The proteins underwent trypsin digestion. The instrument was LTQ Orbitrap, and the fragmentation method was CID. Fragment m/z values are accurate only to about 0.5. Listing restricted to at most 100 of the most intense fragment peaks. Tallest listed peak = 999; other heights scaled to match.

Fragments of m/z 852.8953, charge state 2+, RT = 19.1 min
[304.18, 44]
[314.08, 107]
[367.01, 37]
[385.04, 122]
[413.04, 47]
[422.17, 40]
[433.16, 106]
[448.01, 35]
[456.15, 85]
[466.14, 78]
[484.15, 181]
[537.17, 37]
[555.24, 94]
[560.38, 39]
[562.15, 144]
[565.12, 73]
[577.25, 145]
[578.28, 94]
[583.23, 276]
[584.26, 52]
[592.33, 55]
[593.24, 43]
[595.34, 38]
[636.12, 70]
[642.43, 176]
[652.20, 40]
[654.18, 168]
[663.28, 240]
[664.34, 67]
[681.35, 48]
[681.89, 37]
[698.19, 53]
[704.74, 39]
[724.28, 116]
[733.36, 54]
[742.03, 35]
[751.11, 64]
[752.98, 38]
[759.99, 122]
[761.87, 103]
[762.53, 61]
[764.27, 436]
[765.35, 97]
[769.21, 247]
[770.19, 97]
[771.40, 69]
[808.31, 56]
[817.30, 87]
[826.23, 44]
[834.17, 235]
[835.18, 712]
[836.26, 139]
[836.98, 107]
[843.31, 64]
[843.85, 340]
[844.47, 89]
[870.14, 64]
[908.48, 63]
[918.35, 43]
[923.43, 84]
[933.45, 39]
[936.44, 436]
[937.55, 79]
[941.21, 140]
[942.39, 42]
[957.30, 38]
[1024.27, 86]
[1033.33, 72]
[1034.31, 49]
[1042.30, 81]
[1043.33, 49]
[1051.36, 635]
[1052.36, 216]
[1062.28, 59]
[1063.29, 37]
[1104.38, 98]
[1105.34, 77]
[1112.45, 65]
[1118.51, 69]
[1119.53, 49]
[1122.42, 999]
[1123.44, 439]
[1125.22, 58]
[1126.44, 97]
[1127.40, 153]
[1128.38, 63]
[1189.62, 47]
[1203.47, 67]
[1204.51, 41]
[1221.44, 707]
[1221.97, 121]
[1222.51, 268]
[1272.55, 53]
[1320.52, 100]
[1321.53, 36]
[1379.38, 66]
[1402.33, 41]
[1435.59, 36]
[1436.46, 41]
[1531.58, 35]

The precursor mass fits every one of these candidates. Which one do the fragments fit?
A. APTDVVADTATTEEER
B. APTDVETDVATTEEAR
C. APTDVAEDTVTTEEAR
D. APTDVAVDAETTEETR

The peptide is APTDVVADTATTEEER (A).

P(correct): 0.90
Peaks accounted for: 304.18: y2, 433.16: y3, 562.15: y4, 663.28: y5, 764.27: y6, 835.18: y7, 936.44: y8, 1051.36: y9, 1122.42: y10, 1221.44: y11, 1320.52: y12, 1435.59: y13, 385.04: b4, 484.15: b5, 583.23: b6, 654.18: b7, 769.21: b8, 1042.30: b11, 1272.55: b13, 918.35: y8-18, 1033.33: y9-18, 1104.38: y10-18, 1203.47: y11-18, 759.99: y14-18(2+), 367.01: b4-18, 466.14: b5-18, 565.12: b6-18, 923.43: b10-18, 456.15: a5, 555.24: a6, 817.30: y7-18 or y15(2+), 843.85: precursor-18(2+), 584.26: b6 13C, 664.34: y5 13C, 765.35: y6 13C, 770.19: b8 13C, 836.26: y7 13C, 937.55: y8 13C, 1043.33: b11 13C, 1052.36: y9 13C, 1123.44: y10 13C, 1321.53: y12 13C